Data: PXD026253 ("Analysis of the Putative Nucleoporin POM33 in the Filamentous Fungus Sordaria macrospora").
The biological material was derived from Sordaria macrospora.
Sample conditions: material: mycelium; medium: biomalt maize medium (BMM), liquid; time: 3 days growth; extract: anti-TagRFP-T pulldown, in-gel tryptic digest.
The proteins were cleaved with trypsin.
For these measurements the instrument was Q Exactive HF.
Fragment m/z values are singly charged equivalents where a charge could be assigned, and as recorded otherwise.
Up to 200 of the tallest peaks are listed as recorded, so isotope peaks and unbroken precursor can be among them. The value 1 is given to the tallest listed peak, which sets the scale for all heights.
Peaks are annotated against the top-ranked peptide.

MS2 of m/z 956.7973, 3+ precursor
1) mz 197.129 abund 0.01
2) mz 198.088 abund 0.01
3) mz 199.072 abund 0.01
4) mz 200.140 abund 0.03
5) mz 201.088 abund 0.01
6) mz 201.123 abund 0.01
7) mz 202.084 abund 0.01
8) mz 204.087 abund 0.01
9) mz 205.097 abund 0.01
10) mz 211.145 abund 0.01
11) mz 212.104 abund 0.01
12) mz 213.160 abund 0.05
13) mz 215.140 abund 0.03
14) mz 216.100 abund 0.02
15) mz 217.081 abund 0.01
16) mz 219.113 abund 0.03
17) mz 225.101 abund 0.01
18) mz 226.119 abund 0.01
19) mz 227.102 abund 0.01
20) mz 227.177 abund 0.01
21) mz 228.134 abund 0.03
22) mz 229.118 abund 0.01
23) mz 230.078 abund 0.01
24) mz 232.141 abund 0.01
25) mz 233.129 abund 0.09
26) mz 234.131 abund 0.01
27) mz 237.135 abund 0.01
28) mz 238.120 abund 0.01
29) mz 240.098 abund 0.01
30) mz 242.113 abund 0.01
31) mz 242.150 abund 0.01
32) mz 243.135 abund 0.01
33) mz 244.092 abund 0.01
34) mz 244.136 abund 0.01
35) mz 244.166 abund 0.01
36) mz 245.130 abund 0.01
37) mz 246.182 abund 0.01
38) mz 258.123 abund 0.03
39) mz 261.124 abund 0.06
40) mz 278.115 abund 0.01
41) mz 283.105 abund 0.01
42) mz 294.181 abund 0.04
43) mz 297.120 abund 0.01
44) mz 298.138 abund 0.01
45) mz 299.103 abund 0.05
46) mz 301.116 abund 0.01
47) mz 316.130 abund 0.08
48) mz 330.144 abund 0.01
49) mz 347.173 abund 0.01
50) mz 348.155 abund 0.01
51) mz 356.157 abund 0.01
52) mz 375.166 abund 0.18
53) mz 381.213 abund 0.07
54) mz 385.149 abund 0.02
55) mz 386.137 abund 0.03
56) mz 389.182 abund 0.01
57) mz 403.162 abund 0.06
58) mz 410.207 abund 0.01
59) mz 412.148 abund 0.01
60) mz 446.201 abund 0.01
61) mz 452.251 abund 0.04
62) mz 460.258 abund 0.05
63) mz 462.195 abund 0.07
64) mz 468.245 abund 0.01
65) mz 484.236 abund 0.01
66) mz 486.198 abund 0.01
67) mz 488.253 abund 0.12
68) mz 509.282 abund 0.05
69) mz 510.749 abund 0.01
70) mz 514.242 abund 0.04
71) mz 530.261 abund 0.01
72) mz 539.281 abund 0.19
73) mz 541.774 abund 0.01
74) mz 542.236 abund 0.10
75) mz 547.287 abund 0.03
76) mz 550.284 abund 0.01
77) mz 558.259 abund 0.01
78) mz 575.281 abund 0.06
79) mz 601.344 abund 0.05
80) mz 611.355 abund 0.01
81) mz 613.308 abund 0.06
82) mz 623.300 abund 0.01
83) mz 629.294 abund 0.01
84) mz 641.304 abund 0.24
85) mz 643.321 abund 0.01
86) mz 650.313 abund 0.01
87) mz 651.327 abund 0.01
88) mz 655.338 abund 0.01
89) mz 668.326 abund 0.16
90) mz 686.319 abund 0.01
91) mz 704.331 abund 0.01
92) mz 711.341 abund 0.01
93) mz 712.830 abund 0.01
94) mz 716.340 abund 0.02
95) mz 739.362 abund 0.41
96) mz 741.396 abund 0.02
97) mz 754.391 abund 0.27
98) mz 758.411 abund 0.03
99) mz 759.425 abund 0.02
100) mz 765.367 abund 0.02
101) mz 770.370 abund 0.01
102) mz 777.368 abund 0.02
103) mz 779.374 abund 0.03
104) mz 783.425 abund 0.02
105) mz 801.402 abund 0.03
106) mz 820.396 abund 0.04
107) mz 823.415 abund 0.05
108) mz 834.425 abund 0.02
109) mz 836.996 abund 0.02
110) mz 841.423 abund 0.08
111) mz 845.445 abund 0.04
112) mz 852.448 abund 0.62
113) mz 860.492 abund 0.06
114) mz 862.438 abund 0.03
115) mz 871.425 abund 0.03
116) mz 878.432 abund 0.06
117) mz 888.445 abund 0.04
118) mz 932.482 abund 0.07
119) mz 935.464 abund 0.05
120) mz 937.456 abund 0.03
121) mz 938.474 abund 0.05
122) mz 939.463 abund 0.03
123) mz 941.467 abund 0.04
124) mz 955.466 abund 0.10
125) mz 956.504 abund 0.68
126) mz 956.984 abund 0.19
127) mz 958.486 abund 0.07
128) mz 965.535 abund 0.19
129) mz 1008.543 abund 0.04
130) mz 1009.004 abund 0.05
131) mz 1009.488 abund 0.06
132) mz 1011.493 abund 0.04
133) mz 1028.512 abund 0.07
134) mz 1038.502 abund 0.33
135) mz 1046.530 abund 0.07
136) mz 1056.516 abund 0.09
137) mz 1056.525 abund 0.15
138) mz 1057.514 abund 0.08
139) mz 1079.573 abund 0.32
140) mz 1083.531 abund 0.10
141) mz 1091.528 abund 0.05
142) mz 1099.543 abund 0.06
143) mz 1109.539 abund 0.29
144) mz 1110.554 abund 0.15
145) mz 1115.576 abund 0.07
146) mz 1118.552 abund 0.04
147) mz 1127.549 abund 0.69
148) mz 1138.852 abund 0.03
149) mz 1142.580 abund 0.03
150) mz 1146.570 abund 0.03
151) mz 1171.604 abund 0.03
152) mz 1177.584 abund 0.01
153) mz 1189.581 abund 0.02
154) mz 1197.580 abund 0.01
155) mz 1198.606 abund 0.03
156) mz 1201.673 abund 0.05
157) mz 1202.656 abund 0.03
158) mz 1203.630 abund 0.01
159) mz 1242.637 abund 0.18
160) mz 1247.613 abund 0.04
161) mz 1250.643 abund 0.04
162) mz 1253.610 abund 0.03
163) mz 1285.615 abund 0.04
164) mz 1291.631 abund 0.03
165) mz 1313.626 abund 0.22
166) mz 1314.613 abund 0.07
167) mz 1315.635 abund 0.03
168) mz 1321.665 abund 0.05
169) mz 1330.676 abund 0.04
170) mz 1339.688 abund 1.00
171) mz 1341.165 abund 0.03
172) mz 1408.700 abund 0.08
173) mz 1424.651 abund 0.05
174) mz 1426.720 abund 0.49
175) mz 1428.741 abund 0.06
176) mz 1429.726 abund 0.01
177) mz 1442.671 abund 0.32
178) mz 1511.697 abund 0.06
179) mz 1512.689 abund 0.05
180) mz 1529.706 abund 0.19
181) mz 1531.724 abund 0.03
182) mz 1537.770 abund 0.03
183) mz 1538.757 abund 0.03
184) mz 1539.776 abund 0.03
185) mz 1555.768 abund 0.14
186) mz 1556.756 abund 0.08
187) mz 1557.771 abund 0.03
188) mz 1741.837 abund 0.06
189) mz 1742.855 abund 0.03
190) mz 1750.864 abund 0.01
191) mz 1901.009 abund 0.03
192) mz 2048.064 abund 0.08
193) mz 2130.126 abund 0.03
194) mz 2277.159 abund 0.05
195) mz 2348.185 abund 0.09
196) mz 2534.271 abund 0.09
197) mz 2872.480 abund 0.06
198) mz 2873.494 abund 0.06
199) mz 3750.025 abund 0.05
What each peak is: 1339.688 y12, 1127.549 b11, 852.448 y8, 1426.720 y13, 739.362 y7, 1038.502 b10-H2O, 1442.671 b13, 1079.573 y10, 1109.539 b11-H2O, 754.391 b7, 641.304 b6, 1313.626 b12, 1529.706 b14, 965.535 y9, 539.281 y5, 1242.637 y11, 375.166 internal PYN, 668.326 y6, 1555.768 y14, 488.253 internal PYNI, 542.236 b5, 233.129 internal PY-CO, 1056.516 b10, 841.423 b8, 1057.514 b10 13C, 316.130 internal WE, 1408.700 y13-H2O, 1028.512 a10, 381.213 y3, 462.195 internal SPYN, 613.308 y11-NH3++, 1511.697 b14-H2O, 403.162 internal WES, 1741.837 y15, 261.124 internal PY, 823.415 b8-H2O, 1424.651 b13-H2O, 213.160 internal VL, 1512.689 b14-H2O 13C, 452.251 y4, 294.181 y2, 514.242 a5, 258.123 internal AW, 937.456 b9-H2O, 871.425 y15++, 200.140 internal NI-CO, 219.113 b2, 228.134 internal NI, 216.100 internal NT, 385.149 internal WES-H2O, 201.123 internal LS, 278.115 internal YN, 199.072 internal ES-H2O, 330.144 internal SPY-H2O, 712.830 b13-H2O++, 348.155 internal SPY, 650.313 y6-H2O, 234.131 internal PY-CO 13C, 201.088 internal AE, 202.084 internal SN, 198.088 internal NT-H2O, 237.135 internal HV, 217.081 internal ES, 227.177 internal II
Suggested sequence: AFADHVLSNTAWESPYNIIAESASFK 0.99
Modified residues: none | Calculated monoisotopic mass: 2867.3766 Da | Mass error: -2.3 ppm | Intensity explained: 62% | Backbone bonds with an ion: 20 of 25 | Measured neutral mass: 2867.370 Da | Order taken from the database: A1-F2, A3-H5, N9-T10, F25-K26